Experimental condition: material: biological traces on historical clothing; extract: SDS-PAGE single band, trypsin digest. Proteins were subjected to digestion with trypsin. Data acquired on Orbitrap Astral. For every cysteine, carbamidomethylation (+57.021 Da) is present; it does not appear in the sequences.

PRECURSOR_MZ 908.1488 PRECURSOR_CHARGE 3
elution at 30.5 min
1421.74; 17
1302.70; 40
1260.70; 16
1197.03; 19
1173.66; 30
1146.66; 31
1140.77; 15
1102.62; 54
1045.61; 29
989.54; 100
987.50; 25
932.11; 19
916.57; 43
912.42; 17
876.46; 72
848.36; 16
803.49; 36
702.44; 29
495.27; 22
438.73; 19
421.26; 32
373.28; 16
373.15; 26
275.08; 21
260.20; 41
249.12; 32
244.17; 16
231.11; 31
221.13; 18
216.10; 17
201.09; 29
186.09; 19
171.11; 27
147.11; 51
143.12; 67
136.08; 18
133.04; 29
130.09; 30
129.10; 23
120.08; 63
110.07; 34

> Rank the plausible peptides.
  AIVHPATGEILAECNTELTTDLLIK [firm, 99%]

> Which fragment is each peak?
y1 at 147.11 | y2 at 260.20 | y3 at 373.28 | y6 at 702.44 | y7 at 803.49 | y8 at 916.57 | y9 at 1045.61 | y10 at 1146.66 | y11 at 1260.70 | b4 at 421.26 | b9 at 876.46 | b9++ at 438.73 | b10 at 989.54 | b10++ at 495.27 | b11 at 1102.62 | b12 at 1173.66 | b13 at 1302.70 | y1-H2O at 129.10 | y1-NH3 at 130.09 | int AE at 201.09 | int NT at 216.10 | int CN at 275.08 | imm. H at 110.07 | imm. C(cam) at 133.04

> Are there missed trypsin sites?
Missed sites: 0.